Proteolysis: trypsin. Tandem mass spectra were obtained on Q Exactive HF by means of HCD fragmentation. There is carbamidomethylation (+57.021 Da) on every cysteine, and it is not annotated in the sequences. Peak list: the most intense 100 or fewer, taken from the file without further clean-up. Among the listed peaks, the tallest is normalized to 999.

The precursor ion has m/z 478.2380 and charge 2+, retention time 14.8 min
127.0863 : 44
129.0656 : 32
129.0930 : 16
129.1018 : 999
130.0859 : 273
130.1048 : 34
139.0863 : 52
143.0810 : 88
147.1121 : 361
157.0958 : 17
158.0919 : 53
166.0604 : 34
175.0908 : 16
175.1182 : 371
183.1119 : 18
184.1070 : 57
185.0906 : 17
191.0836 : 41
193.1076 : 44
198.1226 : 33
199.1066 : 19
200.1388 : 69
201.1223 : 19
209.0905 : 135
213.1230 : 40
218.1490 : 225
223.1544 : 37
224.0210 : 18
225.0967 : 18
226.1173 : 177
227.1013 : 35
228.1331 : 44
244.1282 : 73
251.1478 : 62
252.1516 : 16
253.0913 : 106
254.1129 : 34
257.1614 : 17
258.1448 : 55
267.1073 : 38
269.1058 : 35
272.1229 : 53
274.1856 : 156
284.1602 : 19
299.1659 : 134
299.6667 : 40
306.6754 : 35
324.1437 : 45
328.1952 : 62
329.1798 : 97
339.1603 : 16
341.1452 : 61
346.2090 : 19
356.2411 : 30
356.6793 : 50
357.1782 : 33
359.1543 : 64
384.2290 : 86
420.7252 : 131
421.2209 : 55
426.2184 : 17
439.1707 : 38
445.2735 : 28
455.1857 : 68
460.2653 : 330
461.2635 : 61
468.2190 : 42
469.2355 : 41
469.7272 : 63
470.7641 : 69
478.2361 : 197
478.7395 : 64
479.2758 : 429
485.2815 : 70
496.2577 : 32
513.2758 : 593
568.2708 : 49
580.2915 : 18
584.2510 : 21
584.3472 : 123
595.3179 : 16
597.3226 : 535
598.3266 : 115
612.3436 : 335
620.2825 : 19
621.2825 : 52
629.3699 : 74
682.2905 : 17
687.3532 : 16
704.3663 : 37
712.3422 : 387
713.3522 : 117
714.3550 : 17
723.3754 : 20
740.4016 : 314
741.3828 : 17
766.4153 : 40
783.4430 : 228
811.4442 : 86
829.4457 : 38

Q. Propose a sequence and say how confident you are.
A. DKDHWVR
Conf.: 0.99

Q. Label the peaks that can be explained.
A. y1 +R = 175.1182; y2 +V = 274.1856; y3 +W = 460.2653; y4 +H = 597.3226; y4(2+) = 299.1659; y5 +D = 712.3422; y5(2+) = 356.6793; y6(2+) +K = 420.7252; b2 +DK = 244.1282; b3 +D = 359.1543; b5 +HW = 682.2905; y1-NH3 = 158.0919; y2-NH3 = 257.1614; y4-NH3 = 580.2915; b2-H2O = 226.1173; b2-NH3 = 227.1013; b3-H2O = 341.1452; p-H2O(2+) = 469.2355; p-NH3(2+) = 469.7272; p(2+) = 478.2361; internal-DHW = 439.1707; y4(2+) M+1 = 299.6667; y5(2+) M+1 = 357.1782; p(2+) M+1 = 478.7395; y4 M+1 = 598.3266; y5 M+1 = 713.3522; y5 M+2 = 714.3550

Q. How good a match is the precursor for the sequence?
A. The calculated value is m/z 478.2409, and the resulting error is -6.0 ppm.

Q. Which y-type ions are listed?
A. y1, y2, y3, y4, y5 and y6.

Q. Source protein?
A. Protein-lysine N-trimethyltransferase SMYD5 (Smyd5, Q3TYX3), residues 181 to 187.